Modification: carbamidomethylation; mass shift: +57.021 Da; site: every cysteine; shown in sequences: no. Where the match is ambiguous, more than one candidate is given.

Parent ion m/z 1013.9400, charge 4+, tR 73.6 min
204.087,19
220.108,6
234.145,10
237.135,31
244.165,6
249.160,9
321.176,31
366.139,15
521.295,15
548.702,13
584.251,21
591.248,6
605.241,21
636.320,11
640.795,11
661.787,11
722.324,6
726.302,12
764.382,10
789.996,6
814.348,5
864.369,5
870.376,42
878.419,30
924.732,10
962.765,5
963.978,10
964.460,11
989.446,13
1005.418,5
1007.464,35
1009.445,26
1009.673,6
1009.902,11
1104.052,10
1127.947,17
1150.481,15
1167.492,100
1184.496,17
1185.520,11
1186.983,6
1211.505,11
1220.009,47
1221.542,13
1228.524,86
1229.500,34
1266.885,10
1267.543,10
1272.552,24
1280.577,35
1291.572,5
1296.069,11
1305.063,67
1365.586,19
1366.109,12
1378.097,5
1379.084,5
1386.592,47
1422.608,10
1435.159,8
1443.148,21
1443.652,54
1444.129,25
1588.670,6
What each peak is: y2 at 234.145 | b2 at 237.135 | y3 at 321.176 | b9^3 at 366.139 | y5 at 521.295 | b9^2 at 548.702 | y10^2 at 584.251 | b10^2 at 605.241 | y6 at 636.320 | y11^2 at 640.795 | b11^2 at 661.787 | y12^2 at 722.324 | b12^2 at 726.302 | y7 at 764.382 | b20^3 at 789.996 | y8 at 878.419 | b24^3 at 962.765 | y9-H2O at 989.446 | y9 at 1007.464 | prec-H2O^4 at 1009.445 | prec-NH3^4 at 1009.673 | b19^2 at 1127.947 | y10-NH3 at 1150.481 | y10 at 1167.492 | b20^2 at 1184.496 | b21-NH3^2 at 1211.505 | b21^2 at 1220.009 | y11 at 1280.577 | y23^2 at 1366.109 | b23-H2O^2 at 1378.097 | y12 at 1443.652
Leading candidate: VHTECCHGDLLECADDRADLAK[Carbamyl]YICENQDSISSK, high
Formula: C163H258N50O63S4
Precursor error: -2.4 ppm
Share of listed intensity explained: 53%
Species: Homo sapiens
Neutral mass: 4051.731 Da

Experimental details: Sampled organism(s): Homo sapiens. The sample: material: cerebrospinal fluid microvesicles. The proteins were cleaved with trypsin. The fragmentation method was HCD.